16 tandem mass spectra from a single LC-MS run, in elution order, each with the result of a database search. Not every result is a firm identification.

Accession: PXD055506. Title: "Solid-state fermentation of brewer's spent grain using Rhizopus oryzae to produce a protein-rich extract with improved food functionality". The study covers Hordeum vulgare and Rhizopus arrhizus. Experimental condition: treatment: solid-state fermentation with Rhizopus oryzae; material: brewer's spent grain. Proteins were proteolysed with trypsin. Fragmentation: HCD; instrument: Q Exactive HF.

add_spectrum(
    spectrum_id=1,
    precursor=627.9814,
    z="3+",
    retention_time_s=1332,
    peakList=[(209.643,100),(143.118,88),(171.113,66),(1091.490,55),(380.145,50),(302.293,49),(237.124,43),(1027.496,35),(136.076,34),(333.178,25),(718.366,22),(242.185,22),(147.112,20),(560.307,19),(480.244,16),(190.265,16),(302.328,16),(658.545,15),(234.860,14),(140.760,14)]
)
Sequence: VATYDLKPEM[Oxidation]SAAGVADK
Reliability: 0.90
What each peak is: 147.112: y1 | 333.178: y3 | 560.307: y6 | 718.366: y8 | 1091.490: y11 | 171.113: b2 | 143.118: a2 | 242.185: internal-LK | 380.145: internal-TYD | 136.076: Imm-Y

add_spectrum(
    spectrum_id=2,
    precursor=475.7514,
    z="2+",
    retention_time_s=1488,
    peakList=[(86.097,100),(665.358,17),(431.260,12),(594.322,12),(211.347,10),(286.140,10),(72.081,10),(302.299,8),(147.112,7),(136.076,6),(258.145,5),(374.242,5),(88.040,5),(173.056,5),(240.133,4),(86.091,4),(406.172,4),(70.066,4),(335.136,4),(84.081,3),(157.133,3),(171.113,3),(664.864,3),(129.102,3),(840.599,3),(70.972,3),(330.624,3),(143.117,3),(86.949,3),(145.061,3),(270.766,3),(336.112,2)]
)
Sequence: DGLAYGNIK
Reliability: 0.99
What each peak is: 147.112: y1 | 374.242: y3 | 431.260: y4 | 594.322: y5 | 665.358: y6 | 173.056: b2 | 286.140: b3 | 129.102: y1-H2O | 88.040: a1 | 145.061: a2 | 258.145: a3 | 143.117: internal-GL-CO | 171.113: internal-GL | 335.136: internal-YGN | 406.172: internal-AYGN | 84.081: Imm-K-NH3 | 86.097: Imm-L/I | 136.076: Imm-Y

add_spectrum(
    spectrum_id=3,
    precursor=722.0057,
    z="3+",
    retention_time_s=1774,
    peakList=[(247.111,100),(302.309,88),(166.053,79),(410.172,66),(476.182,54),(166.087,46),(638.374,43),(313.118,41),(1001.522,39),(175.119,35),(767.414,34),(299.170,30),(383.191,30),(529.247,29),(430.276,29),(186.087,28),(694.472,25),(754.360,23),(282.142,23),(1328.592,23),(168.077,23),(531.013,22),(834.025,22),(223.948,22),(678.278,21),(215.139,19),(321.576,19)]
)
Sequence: QGITSDAVEDM[Oxidation]YAEAHAAIR
Reliability: 0.90
What each peak is: 175.119: y1 | 430.276: y4 | 638.374: y6 | 767.414: y7 | 1001.522: y9 | 186.087: b2 | 299.170: b3 | 168.077: b2-H2O | 282.142: b3-NH3 | 383.191: b4-NH3

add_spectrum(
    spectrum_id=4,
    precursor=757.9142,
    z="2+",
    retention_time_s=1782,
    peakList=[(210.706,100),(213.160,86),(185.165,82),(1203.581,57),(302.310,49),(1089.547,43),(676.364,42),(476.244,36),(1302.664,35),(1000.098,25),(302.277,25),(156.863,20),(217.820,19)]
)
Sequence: LVVNGNEITVTAER
Reliability: 0.90
What each peak is: 476.244: y4 | 676.364: y6 | 1089.547: y10 | 1203.581: y11 | 1302.664: y12 | 213.160: b2 | 185.165: a2

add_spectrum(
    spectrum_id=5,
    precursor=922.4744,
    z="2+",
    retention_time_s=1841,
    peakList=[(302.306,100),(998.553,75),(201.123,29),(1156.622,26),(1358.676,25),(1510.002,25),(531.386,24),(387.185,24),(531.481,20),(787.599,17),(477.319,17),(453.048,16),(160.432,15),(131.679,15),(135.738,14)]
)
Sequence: VTADVSDGTPEAQTLAIR
Reliability: 0.90
What each peak is: 998.553: y9 | 1156.622: y11 | 1358.676: y13 | 201.123: b2 | 387.185: b4

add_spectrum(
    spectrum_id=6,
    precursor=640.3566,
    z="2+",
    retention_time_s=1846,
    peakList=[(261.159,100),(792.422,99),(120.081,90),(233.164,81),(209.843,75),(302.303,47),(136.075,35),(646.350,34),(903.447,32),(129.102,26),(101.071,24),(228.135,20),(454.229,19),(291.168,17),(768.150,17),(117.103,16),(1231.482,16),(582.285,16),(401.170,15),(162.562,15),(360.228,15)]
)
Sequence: IFVQPIQYSGK
Reliability: 0.99
What each peak is: 291.168: y3 | 454.229: y4 | 582.285: y5 | 792.422: y7 | 261.159: b2 | 360.228: b3 | 129.102: y1-H2O | 903.447: y8-NH3 | 233.164: a2 | 228.135: internal-VQ | 101.071: Imm-Q | 120.081: Imm-F | 136.075: Imm-Y

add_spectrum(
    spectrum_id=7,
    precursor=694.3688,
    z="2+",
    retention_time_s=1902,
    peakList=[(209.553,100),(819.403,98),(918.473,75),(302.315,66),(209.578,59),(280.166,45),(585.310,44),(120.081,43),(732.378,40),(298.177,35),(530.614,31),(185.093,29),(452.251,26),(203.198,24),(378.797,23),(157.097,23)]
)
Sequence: ATPSLVSFGPQQR
Reliability: 0.45
Next best: ATPSIVSFGPQQR (0.45)
What each peak is for the leading candidate: 585.310: y5 | 732.378: y6 | 819.403: y7 | 918.473: y8 | 452.251: b5-H2O | 157.097: internal-PS-CO | 185.093: internal-PS | 280.166: internal-PSL-H2O | 298.177: internal-PSL | 120.081: Imm-F

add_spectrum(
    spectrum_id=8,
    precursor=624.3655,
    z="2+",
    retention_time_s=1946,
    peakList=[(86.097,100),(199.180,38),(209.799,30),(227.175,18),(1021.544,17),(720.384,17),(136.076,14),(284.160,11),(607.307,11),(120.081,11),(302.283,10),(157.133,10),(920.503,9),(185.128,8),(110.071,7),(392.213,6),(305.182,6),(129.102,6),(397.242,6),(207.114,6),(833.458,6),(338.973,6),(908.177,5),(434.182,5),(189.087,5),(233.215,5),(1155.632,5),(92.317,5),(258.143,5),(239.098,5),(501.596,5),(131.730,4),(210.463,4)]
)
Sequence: LLTSILNTSTGK
Reliability: 0.99
What each peak is: 305.182: y3 | 392.213: y4 | 607.307: y6 | 720.384: y7 | 833.458: y8 | 920.503: y9 | 1021.544: y10 | 227.175: b2 | 129.102: y1-H2O | 397.242: b4-H2O | 199.180: a2 | 189.087: internal-TS | 86.097: Imm-L/I

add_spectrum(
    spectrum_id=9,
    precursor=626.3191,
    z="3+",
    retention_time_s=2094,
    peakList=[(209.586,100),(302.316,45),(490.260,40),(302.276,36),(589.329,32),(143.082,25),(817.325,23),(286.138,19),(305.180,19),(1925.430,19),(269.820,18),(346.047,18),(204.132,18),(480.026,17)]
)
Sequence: AAVDAGFVDNSLQVGQTGK
Reliability: 0.90
What each peak is: 204.132: y2 | 305.180: y3 | 490.260: y5 | 589.329: y6 | 143.082: b2 | 286.138: internal-AVD

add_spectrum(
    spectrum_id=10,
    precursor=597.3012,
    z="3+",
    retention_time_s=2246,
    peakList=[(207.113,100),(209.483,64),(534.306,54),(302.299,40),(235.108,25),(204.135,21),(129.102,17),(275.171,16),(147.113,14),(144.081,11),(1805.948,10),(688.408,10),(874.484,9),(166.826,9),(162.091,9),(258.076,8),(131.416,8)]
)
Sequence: SFLDATGSHWATGALAGK
Reliability: 0.90
What each peak is: 147.113: y1 | 204.135: y2 | 275.171: y3 | 688.408: y8 | 874.484: y9 | 235.108: b2 | 129.102: y1-H2O | 207.113: a2

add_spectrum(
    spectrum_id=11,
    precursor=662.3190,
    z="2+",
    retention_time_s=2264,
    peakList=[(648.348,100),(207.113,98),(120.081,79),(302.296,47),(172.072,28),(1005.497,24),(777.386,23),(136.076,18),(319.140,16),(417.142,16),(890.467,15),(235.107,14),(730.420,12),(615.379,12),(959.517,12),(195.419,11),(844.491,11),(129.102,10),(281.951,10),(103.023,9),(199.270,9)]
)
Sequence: NGFDLEPGTFAR
Reliability: 0.90
What each peak is: 648.348: y6 | 777.386: y7 | 890.467: y8 | 1005.497: y9 | 172.072: b2 | 319.140: b3 | 417.142: b4-NH3 | 120.081: Imm-F

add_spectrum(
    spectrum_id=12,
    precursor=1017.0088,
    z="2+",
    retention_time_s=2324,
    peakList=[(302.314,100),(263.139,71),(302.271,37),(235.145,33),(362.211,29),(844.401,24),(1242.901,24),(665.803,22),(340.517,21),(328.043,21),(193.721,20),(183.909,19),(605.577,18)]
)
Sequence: VYVIDTGINVDHVDFNGR
Reliability: 0.60
What each peak is: 844.401: y7 | 263.139: b2 | 362.211: b3 | 235.145: a2

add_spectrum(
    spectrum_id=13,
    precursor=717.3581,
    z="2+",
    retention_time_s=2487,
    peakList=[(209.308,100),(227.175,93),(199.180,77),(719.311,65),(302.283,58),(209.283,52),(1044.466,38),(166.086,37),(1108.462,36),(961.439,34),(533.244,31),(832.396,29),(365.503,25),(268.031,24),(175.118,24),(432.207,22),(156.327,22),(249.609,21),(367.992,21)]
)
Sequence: LLVM[Oxidation]ELGEGWDR
Reliability: 0.99
What each peak is: 175.118: y1 | 533.244: y4 | 719.311: y6 | 832.396: y7 | 961.439: y8 | 1108.462: y9 | 227.175: b2 | 1044.466: y9-CH4SO | 199.180: a2

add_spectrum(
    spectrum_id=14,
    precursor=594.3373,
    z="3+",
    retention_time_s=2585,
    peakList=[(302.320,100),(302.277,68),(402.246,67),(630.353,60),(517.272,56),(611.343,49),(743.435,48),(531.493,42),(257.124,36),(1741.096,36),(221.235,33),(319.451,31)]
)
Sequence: IQQQILDQAILDVQR
Reliability: 0.90
What each peak is: 402.246: y3 | 517.272: y4 | 630.353: y5 | 743.435: y6 | 611.343: b5 | 257.124: internal-QQ

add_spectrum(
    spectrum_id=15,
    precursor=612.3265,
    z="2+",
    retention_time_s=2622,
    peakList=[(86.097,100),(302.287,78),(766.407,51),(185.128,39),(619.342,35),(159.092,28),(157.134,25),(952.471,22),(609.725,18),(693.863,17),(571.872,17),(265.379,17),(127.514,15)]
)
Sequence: LASWFTEITR
Reliability: 0.90
What each peak is: 619.342: y5 | 766.407: y6 | 952.471: y7 | 185.128: b2 | 157.134: a2 | 86.097: Imm-L/I | 159.092: Imm-W

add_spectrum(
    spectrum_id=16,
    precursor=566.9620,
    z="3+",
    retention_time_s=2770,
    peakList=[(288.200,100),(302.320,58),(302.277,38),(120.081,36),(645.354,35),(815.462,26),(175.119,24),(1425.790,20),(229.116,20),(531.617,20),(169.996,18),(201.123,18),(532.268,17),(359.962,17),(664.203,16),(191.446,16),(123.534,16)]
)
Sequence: VEEEHFLAVIEDLR
Reliability: 0.90
What each peak is: 175.119: y1 | 288.200: y2 | 532.268: y4 | 645.354: y5 | 815.462: y7 | 229.116: b2 | 201.123: a2 | 120.081: Imm-F